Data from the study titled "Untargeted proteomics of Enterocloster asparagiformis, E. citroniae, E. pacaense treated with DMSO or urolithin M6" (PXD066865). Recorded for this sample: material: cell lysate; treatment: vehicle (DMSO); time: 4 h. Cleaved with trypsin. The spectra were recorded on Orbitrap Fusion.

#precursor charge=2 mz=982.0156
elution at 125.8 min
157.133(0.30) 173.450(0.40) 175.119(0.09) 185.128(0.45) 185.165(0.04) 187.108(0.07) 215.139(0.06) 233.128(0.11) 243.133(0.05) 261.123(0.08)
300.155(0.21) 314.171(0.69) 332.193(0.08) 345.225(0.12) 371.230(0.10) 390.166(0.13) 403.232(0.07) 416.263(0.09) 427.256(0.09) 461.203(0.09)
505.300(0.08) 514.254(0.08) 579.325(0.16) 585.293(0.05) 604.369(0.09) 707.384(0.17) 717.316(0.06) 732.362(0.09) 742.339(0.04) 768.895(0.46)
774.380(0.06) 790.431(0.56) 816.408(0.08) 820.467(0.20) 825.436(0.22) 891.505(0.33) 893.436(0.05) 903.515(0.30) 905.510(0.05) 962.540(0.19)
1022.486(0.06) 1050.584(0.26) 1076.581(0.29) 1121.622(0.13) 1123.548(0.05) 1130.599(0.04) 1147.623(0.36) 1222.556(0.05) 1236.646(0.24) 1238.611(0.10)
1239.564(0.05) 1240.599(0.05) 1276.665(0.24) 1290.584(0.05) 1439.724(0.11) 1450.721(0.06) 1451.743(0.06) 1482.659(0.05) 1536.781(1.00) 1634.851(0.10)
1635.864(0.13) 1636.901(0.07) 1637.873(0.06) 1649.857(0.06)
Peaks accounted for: y1 (175.119) | y3 (345.225) | y4 (416.263) | y5 (579.325) | y6 (707.384) | y7 (820.467) | y8 (891.505) | y9 (962.540) | y10 (1076.581) | y11 (1147.623) | y12 (1276.665) | y13 (1439.724) | y14 (1536.781) | y14²⁺ (768.895) | y15 (1649.857) | y15²⁺ (825.436) | b2 (185.128) | b3 (314.171) | b4 (427.256) | b7 (816.408) | y11-NH3 (1130.599) | a2 (157.133) | internal LE-CO (215.139) | internal PY-CO (233.128) | internal LE (243.133) | internal PY (261.123) | internal PYE (390.166) | internal PYEA (461.203)
Peptide matches:
- ALELPYEANAALQYAAVR (0.99)
PTMs: none | Theoretical neutral mass: 1962.0211 Da | Precursor mass error: -2.3 ppm | Explained intensity: 61% | Species: [Clostridium] asparagiforme